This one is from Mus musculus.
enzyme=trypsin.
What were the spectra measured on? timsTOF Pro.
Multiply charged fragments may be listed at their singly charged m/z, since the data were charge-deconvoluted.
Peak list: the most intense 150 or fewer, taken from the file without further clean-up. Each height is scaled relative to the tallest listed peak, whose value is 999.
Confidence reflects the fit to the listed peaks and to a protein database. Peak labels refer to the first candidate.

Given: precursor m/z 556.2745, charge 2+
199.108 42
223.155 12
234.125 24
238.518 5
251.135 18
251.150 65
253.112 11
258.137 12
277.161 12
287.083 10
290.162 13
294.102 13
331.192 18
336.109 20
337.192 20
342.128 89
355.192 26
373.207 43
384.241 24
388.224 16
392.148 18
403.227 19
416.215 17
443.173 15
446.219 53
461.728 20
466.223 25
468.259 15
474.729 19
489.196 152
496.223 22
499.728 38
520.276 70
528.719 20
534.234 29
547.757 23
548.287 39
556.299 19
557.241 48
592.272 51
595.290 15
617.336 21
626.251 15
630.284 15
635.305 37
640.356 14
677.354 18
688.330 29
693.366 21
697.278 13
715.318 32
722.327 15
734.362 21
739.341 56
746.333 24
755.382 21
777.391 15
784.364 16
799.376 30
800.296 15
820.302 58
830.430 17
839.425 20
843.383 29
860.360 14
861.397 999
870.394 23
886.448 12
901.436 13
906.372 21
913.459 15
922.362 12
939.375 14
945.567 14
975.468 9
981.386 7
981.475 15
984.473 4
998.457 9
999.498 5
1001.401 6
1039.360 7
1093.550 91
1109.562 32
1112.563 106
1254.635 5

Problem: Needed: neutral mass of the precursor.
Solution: (m/z − 1.00728) × 2 = 1110.534 Da.

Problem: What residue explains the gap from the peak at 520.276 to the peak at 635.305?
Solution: Peak-to-peak difference 115.029; matches aspartate (D), residue mass 115.027.

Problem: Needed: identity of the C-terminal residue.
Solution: It is lysine (K).

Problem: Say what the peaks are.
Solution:
223.155	a2
251.150	b2
342.128	int. PED
373.207	y3
489.196	int. PEDF
499.728	y8^2
520.276	y4
547.757	parent-NH3^2
592.272	b5
635.305	y5
739.341	b6
746.333	y6-H2O
843.383	y7-H2O
861.397	y7
998.457	y8

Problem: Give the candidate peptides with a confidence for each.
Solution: LHPEDFPEK (prob. 0.99)